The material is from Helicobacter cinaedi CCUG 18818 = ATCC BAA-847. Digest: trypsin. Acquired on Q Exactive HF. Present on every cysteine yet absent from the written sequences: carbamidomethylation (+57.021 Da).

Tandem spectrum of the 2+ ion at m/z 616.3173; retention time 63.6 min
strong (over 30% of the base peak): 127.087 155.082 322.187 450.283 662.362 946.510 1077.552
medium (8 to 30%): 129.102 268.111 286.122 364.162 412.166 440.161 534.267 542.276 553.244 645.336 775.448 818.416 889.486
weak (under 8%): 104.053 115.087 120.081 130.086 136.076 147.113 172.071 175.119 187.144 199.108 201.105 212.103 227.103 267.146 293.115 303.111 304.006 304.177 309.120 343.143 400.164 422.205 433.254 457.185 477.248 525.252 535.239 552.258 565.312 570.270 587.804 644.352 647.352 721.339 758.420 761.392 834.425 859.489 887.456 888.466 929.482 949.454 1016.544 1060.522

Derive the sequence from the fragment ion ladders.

A precursor at m/z 616.3173 with charge 2+ means a neutral mass of 1230.620 Da.

y series, C-terminal residue first, counted from water plus a proton (19.018):
y1 147.113: +128.095 = K
y3 450.283: +303.170 = perhaps F + R (order unknown)
y4 565.312: +115.029 = D
y5 662.362: +97.050 = P
y6 775.448: +113.086 = L/I
y7 889.486: +114.038 = N
y8 946.510: +57.024 = G
y9 1077.552: +131.042 = M
Taking the last y ion from MH+ leaves 154.08 = perhaps G + P (order unknown)

b-ion series, N-terminus onward, starting at 1.007 (a proton):
b2 155.082: +154.075 = perhaps G + P (order unknown)
b3 286.122: +131.040 = M
b4 343.143: +57.021 = G
b5 457.185: +114.042 = N
b6 570.270: +113.085 = L/I

These steps get as far as <gap 154.075>MGNLPD<gap 303.170>K, leaving the gaps open. L is written for L/I.

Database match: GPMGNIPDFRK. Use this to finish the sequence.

GP accounts for the 154.075 gap (calc. 154.074).
FR accounts for the 303.170 gap (calc. 303.170).
Calculated mass 1230.618 Da; observed 1230.620 Da.

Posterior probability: 99%
Peak annotations: 104.05 (Imm-M) | 120.08 (Imm-F) | 127.09 (a2) | 129.10 (y1-H2O) | 130.09 (y1-NH3) | 147.11 (y1) | 155.08 (b2) | 172.07 (int GN) | 268.11 (b3-H2O) | 286.12 (b3) | 303.11 (int MGN) | 304.18 (int FR) | 343.14 (b4) | 400.16 (int PMGN) | 433.25 (y3-NH3) | 440.16 (b5-NH3) | 450.28 (y3) | 457.19 (b5) | 542.28 (a6) | 552.26 (b6-H2O) | 553.24 (b6-NH3) | 565.31 (y4) | 570.27 (b6) | 587.80 (y10 2+) | 644.35 (y5-H2O) | 645.34 (y5-NH3) | 662.36 (y5) | 758.42 (y6-NH3) | 775.45 (y6) | 889.49 (y7) | 929.48 (y8-NH3) | 946.51 (y8) | 1060.52 (y9-NH3) | 1077.55 (y9)